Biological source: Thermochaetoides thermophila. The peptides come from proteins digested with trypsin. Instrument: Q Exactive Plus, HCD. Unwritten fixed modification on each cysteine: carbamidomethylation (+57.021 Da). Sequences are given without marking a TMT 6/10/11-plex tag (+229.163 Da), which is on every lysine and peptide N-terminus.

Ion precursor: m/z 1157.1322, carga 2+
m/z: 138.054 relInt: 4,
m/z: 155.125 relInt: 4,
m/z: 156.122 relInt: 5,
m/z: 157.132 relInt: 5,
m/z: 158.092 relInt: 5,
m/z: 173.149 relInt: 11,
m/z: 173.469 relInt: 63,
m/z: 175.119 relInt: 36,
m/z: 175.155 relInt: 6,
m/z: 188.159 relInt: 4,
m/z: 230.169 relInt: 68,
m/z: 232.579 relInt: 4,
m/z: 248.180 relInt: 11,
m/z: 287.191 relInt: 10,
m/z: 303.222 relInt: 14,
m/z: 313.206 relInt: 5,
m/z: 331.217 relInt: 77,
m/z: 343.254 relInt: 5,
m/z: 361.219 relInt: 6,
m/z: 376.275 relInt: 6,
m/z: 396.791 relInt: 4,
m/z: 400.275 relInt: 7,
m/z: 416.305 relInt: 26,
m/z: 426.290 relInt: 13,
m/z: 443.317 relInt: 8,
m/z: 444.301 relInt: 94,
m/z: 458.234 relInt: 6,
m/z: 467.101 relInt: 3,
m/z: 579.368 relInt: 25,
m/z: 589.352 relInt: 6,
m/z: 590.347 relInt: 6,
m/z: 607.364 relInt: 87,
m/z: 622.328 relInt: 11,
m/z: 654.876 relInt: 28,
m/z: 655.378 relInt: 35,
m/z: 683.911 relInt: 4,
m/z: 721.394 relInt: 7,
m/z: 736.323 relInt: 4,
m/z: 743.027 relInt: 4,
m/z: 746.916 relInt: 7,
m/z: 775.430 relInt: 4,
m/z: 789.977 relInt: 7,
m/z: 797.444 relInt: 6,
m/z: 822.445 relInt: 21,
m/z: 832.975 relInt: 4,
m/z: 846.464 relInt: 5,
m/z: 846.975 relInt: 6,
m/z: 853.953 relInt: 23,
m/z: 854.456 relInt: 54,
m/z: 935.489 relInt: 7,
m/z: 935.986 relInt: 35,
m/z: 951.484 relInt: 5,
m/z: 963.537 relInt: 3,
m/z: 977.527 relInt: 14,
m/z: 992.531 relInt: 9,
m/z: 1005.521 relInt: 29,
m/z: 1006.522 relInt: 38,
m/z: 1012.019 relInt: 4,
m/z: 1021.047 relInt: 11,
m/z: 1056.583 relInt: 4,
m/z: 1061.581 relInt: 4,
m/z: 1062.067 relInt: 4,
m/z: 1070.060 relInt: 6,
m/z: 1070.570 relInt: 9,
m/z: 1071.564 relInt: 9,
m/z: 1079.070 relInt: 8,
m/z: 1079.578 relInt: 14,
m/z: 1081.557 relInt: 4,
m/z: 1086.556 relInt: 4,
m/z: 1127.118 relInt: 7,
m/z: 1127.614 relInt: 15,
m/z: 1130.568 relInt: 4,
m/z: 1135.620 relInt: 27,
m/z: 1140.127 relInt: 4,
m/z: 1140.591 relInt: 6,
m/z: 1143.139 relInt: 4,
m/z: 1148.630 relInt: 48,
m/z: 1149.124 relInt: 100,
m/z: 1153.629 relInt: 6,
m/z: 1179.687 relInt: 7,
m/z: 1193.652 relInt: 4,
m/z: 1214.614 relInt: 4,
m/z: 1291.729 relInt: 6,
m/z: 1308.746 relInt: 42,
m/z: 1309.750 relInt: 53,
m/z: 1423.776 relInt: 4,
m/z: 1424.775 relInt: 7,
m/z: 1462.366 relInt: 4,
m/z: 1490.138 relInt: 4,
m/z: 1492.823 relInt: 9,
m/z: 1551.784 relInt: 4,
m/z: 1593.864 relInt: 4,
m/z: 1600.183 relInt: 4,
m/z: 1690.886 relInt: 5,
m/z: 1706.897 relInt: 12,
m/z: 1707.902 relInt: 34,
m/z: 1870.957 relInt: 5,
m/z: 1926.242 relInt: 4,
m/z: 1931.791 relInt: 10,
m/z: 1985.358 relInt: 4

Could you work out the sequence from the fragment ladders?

The precursor's neutral mass is 2312.250 Da, given m/z 1157.1322 and charge 2+.

y ladder, read from the C-terminal end, beginning with water plus a proton (19.018):
y1 175.119: +156.101 = R
y3 361.219: +186.100 = tentatively S + V, order unknown
y5 622.328: +261.109 = tentatively F + N, order unknown
y6 721.394: +99.066 = V
y7 822.445: +101.051 = T
y8 951.484: +129.039 = E
y9 1308.746: +357.262 = K(+229.16)
y10 1423.776: +115.030 = D
y12 1706.897: +283.121 = tentatively P + W, order unknown
From the last y ion up to MH+: 606.36 = residues not identified by this step

From the N-terminus, the b series, with one proton (1.007) as its origin:
b1 331.217: +330.210 = T with the terminal +229.16
b2 444.301: +113.084 = L/I
b3 607.364: +163.063 = Y
b(n) 1005.521: +398.157 = residues not identified by this step

Sequence with mass gaps: TLY<gap 283.121>DKETV<gap 261.109><gap 186.100>R. I and L are not distinguished.

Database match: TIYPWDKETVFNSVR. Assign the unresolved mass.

283.121 = PW (calculated 283.132)
261.109 = FN (calculated 261.111)
186.100 = SV (calculated 186.100)
The peptide's calculated mass is 2312.257 Da.

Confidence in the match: 99%
Explained peaks: 158.09 -> y1-NH3; 175.12 -> y1; 230.17 -> cleaved tag; 303.22 -> a1; 331.22 -> b1; 361.22 -> y3; 416.31 -> a2; 426.29 -> b2-H2O; 444.30 -> b2; 458.23 -> y4-NH3; 579.37 -> a3; 589.35 -> b3-H2O; 607.36 -> b3; 622.33 -> y5; 654.88 -> y9(2+); 655.38 -> y9(2+) 13C; 721.39 -> y6; 822.45 -> y7; 846.46 -> b10(2+); 853.95 -> y12(2+); 935.49 -> y13(2+); 951.48 -> y8; 977.53 -> a6; 1005.52 -> b6; 1012.02 -> b13-NH3(2+); 1148.63 -> precursor-NH3(2+); 1149.12 -> precursor-NH3(2+) 13C; 1291.73 -> y9-NH3; 1308.75 -> y9; 1309.75 -> y9 13C; 1423.78 -> y10; 1424.78 -> y10 13C; 1706.90 -> y12